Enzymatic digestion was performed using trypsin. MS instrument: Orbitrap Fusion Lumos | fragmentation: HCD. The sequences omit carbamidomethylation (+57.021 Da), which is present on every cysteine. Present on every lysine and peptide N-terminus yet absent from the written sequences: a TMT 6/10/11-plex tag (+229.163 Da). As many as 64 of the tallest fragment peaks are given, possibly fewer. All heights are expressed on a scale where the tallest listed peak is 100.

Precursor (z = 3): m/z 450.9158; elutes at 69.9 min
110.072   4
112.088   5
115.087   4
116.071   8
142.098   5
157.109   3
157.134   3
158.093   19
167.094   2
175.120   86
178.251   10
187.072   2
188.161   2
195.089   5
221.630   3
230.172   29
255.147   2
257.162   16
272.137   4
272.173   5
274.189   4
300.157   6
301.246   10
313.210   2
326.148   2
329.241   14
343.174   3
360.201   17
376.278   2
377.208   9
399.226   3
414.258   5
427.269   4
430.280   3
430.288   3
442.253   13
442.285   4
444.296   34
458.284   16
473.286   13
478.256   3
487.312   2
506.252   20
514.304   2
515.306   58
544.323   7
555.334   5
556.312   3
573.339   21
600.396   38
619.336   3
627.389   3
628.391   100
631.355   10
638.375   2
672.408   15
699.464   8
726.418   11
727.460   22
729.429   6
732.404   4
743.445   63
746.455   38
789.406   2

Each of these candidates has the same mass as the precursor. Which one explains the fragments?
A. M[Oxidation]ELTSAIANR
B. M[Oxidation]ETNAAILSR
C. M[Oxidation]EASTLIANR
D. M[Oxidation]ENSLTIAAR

The answer is A. b and y ions matched: 9 for A, 3 for B, 5 for C and 4 for D.

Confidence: 0.99
Ion assignments: 112.09 R-NH3 immonium | 157.11 y1-H2O | 158.09 y1-NH3 | 175.12 y1 | 230.17 cleaved tag | 272.14 y2-NH3 | 343.17 y3-NH3 | 360.20 y3 | 377.21 b1 | 442.25 b2-CH4SO | 473.29 y4 | 478.26 a2 | 506.25 b2 | 544.32 y5 | 555.33 b3-CH4SO | 619.34 b3 | 631.36 y6 | 732.40 y7 | 789.41 b5-H2O